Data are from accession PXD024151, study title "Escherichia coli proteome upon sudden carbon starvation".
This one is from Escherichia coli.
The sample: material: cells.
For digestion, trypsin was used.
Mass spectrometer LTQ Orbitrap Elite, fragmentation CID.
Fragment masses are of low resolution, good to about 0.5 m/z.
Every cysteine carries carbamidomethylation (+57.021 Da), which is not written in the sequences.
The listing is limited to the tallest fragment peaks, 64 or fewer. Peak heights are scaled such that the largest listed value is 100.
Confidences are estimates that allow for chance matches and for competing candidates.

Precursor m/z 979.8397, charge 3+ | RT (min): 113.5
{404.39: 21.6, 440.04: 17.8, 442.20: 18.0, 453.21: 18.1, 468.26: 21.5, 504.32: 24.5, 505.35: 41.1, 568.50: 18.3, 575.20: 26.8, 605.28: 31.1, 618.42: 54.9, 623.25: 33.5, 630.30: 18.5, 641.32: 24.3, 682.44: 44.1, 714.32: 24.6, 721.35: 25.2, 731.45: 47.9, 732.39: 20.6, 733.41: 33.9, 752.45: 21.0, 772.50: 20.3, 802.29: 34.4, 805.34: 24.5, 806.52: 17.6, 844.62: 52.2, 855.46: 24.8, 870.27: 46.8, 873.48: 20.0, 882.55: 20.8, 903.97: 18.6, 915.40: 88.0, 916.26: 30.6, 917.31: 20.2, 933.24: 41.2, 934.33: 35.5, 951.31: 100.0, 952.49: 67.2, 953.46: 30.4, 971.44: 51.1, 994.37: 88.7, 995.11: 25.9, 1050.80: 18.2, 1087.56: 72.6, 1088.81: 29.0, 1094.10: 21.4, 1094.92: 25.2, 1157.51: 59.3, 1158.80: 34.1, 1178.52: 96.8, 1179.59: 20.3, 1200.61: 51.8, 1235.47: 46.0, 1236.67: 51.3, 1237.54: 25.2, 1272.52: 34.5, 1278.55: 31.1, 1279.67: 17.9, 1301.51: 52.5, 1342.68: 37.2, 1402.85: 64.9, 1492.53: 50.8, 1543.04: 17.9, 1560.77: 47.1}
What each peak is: b4-18 (442.20) | b5-18 (605.28) | y12^2+ (618.42) | b5 (623.25) | y5 (630.30) | y22^3+ (772.50) | y16^2+ (844.62) | b8 (951.31) | b8 13C (952.49) | y19^2+ (994.37) | y20^2+ (1050.80) | y21^2+ (1094.10) | y12 (1235.47)
Possible identities:
* ETTQYQSIPMAPQLNPSHAGGVITLQR 0.90
Modified residues: none; Formula: C127H205N37O41S; Monoisotopic mass: 2936.4814 Da; Precursor mass error: +5.4 ppm; Share of listed intensity explained: 24%; Backbone bonds with an ion: 7 of 26; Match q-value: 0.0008